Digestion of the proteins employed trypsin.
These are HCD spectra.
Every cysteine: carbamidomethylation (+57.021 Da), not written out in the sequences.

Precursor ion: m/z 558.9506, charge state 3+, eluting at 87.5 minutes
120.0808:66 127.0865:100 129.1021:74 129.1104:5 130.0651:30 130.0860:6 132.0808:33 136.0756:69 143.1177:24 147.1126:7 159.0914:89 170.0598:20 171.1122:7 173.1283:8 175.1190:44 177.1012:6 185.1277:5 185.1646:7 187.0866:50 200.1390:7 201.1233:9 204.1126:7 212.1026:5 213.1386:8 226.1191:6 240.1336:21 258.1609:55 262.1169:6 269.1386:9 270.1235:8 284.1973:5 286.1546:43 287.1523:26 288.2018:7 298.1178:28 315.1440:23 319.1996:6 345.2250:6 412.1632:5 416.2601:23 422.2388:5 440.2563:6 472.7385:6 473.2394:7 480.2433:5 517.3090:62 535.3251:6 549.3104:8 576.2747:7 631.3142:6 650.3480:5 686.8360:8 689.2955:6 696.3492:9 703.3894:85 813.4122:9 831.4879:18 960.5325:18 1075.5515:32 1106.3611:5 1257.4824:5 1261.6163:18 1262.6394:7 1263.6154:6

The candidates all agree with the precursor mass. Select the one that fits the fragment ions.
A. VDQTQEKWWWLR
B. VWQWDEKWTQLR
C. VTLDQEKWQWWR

Choose B, VWQWDEKWTQLR. Matched b and y ions: 2 for A, 11 for B and 2 for C.

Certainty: 0.98
Interpreted peaks:
159.09 → immonium W
175.12 → y1
258.16 → a2
286.15 → b2
288.20 → y2
416.26 → y3
517.31 → y4
631.31 → y9++
686.84 → y10-NH3++
703.39 → y5
831.49 → y6
960.53 → y7
1075.55 → y8
1261.62 → y9